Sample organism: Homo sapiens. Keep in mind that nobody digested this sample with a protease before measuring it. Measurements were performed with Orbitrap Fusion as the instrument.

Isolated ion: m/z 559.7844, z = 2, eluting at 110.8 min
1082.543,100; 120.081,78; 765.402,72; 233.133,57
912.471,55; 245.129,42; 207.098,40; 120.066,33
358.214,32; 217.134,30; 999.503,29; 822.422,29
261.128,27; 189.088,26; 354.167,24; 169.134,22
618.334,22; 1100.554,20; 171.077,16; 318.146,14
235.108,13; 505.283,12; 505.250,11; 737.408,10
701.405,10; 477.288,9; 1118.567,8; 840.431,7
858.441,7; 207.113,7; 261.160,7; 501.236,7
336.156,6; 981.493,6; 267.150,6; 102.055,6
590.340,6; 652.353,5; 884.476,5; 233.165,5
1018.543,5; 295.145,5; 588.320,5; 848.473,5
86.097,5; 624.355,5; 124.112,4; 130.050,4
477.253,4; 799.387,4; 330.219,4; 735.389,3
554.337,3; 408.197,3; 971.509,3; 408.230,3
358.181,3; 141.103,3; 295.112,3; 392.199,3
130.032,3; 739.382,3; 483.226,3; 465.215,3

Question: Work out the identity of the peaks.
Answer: 120.081 [imm F], 765.402 [b6], 233.133 [a2], 912.471 [b7], 245.129 [int. PF], 207.098 [y2], 120.066 [y1], 358.214 [int. LPF], 217.134 [int. PF-CO], 999.503 [b8], 261.128 [b2], 189.088 [y2-H2O], 354.167 [y3], 618.334 [b5], 235.108 [int. FS], 505.283 [int. PFLF], 505.250 [b4], 737.408 [a6], 701.405 [b6-CH4SO], 1118.567 [precursor], 840.431 [y7-H2O], 858.441 [y7], 207.113 [int. FS-CO], 261.160 [int. FL], 501.236 [y4], 336.156 [y3-H2O], 981.493 [b8-H2O], 267.150 [int. FF-CO], 102.055 [y1-H2O], 590.340 [a5], 652.353 [int. PFLFF], 884.476 [a7], 233.165 [int. FL-CO], 295.145 [int. FF], 848.473 [b7-CH4SO], 86.097 [imm L/I], 477.253 [a4], 554.337 [b5-CH4SO], 971.509 [a8], 408.230 [int. FLF], 358.181 [b3], 739.382 [int. PFLFFS], 483.226 [y4-H2O]

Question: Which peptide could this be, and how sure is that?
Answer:
* M[+15.9949]LPFLFFST: 0.99

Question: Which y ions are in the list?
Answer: y1, y2, y3, y4 and y7.